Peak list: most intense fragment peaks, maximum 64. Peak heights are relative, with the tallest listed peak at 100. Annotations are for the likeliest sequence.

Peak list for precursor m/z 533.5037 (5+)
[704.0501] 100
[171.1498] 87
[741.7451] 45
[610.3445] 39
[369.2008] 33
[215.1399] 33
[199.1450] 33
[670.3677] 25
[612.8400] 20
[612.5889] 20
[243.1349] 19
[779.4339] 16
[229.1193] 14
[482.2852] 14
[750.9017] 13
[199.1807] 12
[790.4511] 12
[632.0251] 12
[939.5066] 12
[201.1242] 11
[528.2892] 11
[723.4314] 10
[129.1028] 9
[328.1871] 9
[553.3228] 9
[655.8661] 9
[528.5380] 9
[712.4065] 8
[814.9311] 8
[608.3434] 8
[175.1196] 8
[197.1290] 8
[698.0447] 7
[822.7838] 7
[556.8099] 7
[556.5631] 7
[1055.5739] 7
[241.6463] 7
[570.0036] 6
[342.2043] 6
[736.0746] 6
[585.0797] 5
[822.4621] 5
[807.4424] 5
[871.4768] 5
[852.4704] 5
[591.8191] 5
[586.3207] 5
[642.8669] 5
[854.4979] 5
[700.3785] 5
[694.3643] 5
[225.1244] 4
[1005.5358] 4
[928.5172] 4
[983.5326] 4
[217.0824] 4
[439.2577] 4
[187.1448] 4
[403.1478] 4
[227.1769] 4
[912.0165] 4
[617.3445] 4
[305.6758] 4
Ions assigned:
175.1196  y1
369.2008  y3
482.2852  y4
241.6463  y4++
553.3228  y5
610.3445  y6
305.6758  y6++
723.4314  y7
852.4704  y8
939.5066  y9
591.8191  y11++
655.8661  y12++
712.4065  y13++
790.4511  y15++
854.4979  y16++
570.0036  y16+++
912.0165  y17++
608.3434  y17+++
632.0251  y18+++
670.3677  y19+++
1055.5739  y20++
704.0501  y20+++
741.7451  y21+++
779.4339  y22+++
822.4621  y23+++
199.1450  b2
328.1871  b3
171.1498  a2
187.1448  int. IT-CO
197.1290  int. IT-H2O
199.1807  int. LI-CO
201.1242  int. VE-CO
215.1399  int. IT
217.0824  int. TD
225.1244  int. EL-H2O
227.1769  int. LI
229.1193  int. VE
243.1349  int. EL
342.2043  int. VEL
403.1478  int. TDAD
Possible sequences:
1) VVELITDADKGVIKDKSEIGAIGHR (0.99)
Modifications: none
Calculated mass: 2662.4654 Da
Precursor error: +6.3 ppm
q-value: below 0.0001
Protein match: Acetate kinase (ackA, Q726S6)

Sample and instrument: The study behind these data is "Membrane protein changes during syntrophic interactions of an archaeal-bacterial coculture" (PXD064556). The study covers Nitratidesulfovibrio vulgaris str. Hildenborough and Methanococcus maripaludis S2. Sample details: material: whole cells; medium: CCMA medium, anaerobic, 37 °C; time: stationary phase. Proteins were digested with trypsin. Acquisition details: instrument Orbitrap Exploris 480, fragmentation HCD.